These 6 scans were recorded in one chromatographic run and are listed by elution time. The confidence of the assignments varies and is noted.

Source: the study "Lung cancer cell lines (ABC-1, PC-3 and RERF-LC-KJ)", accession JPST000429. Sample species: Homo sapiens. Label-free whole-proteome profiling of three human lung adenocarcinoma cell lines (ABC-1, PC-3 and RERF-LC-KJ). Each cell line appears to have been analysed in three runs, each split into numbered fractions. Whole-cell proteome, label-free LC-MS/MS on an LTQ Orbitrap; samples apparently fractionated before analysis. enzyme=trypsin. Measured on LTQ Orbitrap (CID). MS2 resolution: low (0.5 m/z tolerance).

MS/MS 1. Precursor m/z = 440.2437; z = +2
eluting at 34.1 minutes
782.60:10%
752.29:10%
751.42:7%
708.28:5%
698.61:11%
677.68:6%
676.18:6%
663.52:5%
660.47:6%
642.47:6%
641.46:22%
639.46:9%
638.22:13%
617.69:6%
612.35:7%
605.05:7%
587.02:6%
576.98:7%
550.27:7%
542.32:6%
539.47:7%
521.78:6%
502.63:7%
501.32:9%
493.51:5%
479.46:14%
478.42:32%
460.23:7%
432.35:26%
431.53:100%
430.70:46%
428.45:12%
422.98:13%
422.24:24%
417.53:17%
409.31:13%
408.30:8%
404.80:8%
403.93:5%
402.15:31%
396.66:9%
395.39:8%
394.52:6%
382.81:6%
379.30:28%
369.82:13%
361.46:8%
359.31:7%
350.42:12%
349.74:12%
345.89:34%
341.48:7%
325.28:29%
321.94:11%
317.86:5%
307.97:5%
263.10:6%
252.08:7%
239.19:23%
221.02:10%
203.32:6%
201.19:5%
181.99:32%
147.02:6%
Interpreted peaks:
m/z 181.99: y1+ +Y
m/z 239.19: y2+ +G
m/z 402.15: y3+ +Y
m/z 501.32: y4+ +V
m/z 638.22: y5+ +H
m/z 751.42: y6+ +I
m/z 379.30: b3+ +KIH
m/z 478.42: b4+ +V
m/z 641.46: b5+ +Y
m/z 698.61: b6+ +G
m/z 221.02: y2-H2O+
m/z 431.53: prec-H2O++
m/z 479.46: b4+ iso1
m/z 642.47: b5+ iso1
Match: KIHVYGY, confident
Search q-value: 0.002; Taxon: Homo sapiens

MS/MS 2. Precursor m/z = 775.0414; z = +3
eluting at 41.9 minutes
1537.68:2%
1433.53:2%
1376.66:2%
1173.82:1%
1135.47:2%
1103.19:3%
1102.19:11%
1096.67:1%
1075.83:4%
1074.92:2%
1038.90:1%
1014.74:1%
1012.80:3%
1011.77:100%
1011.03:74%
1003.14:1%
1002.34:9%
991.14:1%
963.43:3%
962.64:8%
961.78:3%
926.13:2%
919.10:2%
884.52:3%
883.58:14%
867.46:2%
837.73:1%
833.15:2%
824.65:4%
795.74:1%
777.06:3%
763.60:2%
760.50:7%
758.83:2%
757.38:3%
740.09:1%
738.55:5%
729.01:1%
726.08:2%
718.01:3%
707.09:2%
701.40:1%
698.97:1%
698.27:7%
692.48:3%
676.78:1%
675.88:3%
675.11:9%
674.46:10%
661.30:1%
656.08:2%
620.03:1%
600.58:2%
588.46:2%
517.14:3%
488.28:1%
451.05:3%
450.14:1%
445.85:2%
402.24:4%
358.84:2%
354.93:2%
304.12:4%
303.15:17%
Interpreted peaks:
m/z 402.24: y3+ +QVR
m/z 517.14: y4+ +D
m/z 588.46: y5+ +A
m/z 883.58: y16++
m/z 919.10: y17++ +A
m/z 962.64: y18++ +S
m/z 1011.03: y19++ +P
m/z 674.46: y19+++
m/z 698.27: y20+++ +A
m/z 303.15: b3+ +C[+71.0371]GA
m/z 961.78: b19++
m/z 867.46: b9-NH3+
m/z 1002.34: y19-H2O++ or y19-NH3++
Match: C[+71.0371]GAPSATQPATAETQHIADQVR, probable
Taxon: Homo sapiens

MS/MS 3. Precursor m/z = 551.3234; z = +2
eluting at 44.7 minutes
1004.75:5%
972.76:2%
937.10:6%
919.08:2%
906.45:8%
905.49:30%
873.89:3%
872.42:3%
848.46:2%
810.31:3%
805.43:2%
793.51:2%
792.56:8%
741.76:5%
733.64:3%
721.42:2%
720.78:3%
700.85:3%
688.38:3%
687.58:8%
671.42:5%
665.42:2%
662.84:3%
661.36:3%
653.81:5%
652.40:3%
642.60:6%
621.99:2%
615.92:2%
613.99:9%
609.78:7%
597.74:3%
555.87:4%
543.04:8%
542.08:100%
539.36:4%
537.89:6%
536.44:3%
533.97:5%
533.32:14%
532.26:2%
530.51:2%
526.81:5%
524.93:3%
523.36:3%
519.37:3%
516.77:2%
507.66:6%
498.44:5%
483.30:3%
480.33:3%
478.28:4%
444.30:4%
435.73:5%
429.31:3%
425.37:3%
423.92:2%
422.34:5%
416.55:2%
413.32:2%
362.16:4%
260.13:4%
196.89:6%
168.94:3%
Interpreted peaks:
m/z 721.42: y6+
m/z 792.56: y7+ +A
m/z 905.49: y8+ +I
m/z 1004.75: y9+ +V
m/z 642.60: b6+
m/z 530.51: y5-NH3+
m/z 542.08: prec-H2O++
m/z 793.51: y7+ iso1
m/z 906.45: y8+ iso1
Match: PVIAC[+71.0371]SVTIK, likely

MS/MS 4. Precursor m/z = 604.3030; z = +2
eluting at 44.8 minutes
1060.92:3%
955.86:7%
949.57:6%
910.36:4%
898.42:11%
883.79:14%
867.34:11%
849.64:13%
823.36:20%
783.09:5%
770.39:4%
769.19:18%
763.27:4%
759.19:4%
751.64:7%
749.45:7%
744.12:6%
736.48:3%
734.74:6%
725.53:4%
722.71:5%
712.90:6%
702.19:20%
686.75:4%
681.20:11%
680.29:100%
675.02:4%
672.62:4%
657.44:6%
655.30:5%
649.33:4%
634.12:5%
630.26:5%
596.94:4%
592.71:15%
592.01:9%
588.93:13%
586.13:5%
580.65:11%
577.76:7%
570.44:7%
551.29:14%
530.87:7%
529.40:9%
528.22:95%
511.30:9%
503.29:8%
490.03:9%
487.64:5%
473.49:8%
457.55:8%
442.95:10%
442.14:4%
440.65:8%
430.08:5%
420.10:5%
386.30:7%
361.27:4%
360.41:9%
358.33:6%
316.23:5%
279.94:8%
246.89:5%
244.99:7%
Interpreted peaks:
m/z 551.29: y4+
m/z 680.29: y5+ +E
m/z 386.30: b4+
m/z 528.22: b6+ +AA
m/z 770.39: b8+ +EL
m/z 898.42: b9+ +Q
m/z 420.10: y3-H2O+
m/z 511.30: b6-NH3+
m/z 529.40: b6+ iso1
m/z 681.20: y5+ iso1
Match: VSQAAAELQQY, probable
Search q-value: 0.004; Taxon: Homo sapiens

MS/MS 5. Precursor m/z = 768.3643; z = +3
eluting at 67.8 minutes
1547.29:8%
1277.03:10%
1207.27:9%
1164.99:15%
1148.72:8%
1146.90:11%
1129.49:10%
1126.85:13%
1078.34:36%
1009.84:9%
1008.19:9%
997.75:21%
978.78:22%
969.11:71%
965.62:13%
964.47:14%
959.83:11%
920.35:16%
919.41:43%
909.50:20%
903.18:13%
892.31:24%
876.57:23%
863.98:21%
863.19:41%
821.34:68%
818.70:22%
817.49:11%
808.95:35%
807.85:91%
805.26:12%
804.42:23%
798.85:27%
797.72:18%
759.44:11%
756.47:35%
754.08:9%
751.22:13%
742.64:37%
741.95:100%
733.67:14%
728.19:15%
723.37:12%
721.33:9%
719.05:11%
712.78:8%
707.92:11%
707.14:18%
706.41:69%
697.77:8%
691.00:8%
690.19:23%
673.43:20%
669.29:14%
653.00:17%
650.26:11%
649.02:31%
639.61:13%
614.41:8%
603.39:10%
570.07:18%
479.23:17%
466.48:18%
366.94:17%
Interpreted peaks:
m/z 366.94: y3+ +GYK
m/z 721.33: y7+
m/z 964.47: y9+ +QD
m/z 570.07: y10++ +C[+71.0371]
m/z 649.02: y12++ +GT
m/z 706.41: y13++ +D
m/z 741.95: y14++ +A
m/z 807.85: y15++ +M
m/z 978.78: y18++ +DNL
m/z 690.19: b6+
m/z 821.34: b7+ +M
m/z 892.31: b8+ +A
m/z 863.19: b16++
m/z 919.41: b17++ +I
m/z 969.11: b18++ +V
m/z 997.75: b19++ +G
m/z 959.83: b18-H2O++
m/z 691.00: b6+ iso1
Match: AYIDNLMADGTC[+71.0371]QDAAIVGYK, probable
Taxon: Homo sapiens

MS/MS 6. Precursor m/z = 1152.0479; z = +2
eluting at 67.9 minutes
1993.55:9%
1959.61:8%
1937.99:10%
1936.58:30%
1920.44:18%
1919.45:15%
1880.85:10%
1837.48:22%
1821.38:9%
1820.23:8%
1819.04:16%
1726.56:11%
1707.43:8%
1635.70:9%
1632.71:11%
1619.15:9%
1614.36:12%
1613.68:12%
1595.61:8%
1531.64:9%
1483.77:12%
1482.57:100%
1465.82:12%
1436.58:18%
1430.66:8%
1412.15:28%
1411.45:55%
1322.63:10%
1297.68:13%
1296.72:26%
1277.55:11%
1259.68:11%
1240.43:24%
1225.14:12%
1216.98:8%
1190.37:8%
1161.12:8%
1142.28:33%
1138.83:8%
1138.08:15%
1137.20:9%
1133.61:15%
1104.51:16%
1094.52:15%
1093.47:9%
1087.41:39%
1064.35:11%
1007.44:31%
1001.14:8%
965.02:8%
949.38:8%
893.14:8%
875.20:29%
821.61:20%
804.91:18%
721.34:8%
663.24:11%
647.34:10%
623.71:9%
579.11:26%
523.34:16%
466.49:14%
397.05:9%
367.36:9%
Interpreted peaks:
m/z 579.11: y5+
m/z 721.34: y7+ +AA
m/z 1296.72: y12+
m/z 1411.45: y13+ +D
m/z 1482.57: y14+ +A
m/z 1613.68: y15+ +M
m/z 1726.56: y16+ +L
m/z 1007.44: b9+
m/z 1064.35: b10+ +G
m/z 1837.48: b17+
m/z 1936.58: b18+ +V
m/z 1993.55: b19+ +G
m/z 1595.61: y15-H2O+
m/z 875.20: b8-NH3+
m/z 1635.70: b15-H2O+
m/z 1297.68: y12+ iso1
Match: AYIDNLMADGTC[+71.0371]QDAAIVGYK, probable
Taxon: Homo sapiens